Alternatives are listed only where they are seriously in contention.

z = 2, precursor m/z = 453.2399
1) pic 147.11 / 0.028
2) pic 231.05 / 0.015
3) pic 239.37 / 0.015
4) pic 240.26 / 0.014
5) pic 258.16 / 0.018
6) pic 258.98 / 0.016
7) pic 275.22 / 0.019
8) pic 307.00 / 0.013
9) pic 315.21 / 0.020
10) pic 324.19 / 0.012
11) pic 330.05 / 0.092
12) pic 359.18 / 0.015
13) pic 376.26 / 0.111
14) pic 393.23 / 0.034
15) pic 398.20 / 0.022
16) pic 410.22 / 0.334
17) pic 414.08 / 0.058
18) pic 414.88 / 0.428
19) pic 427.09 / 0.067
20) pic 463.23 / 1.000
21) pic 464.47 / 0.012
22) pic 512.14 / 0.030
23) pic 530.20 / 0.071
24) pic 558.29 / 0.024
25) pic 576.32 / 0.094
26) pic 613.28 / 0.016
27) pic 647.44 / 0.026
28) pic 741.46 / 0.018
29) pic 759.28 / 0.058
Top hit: [Gln->pyro-Glu]-QFALSTQK
Confidence in the match: very strong, 99%
Also possible: none found
PTMs: cyclisation to pyroglutamate on the N-terminus
Elemental formula: C41H64N10O13
Mass error: -0.2 ppm
Explained intensity: 58%
Cleavages seen: 5 of 7
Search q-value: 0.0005
Source protein: DNA-binding transcriptional activator AdeR (adeR, P71073)
Position in protein: 260-267
Protein's organism: Bacillus subtilis
Observed mass: 904.465 Da
Peak identities:
147.11 → y1
315.21 → y6-H2O²⁺
330.05 → b3
376.26 → y3
463.23 → y4
512.14 → b5-H2O
530.20 → b5
558.29 → y5-H2O
576.32 → y5
647.44 → y6
759.28 → b7

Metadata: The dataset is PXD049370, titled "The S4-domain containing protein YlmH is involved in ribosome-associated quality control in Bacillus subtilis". The sample was prepared from Bacillus subtilis subsp. subtilis str. 168. The sample: strain: 168; material: cells; medium: LB; extract: anti-FLAG affinity pull-down, in-gel tryptic digest. The proteins had been digested by trypsin. Data were collected on Q Exactive Plus. Low-resolution MS/MS; allow 0.5 m/z on fragment masses.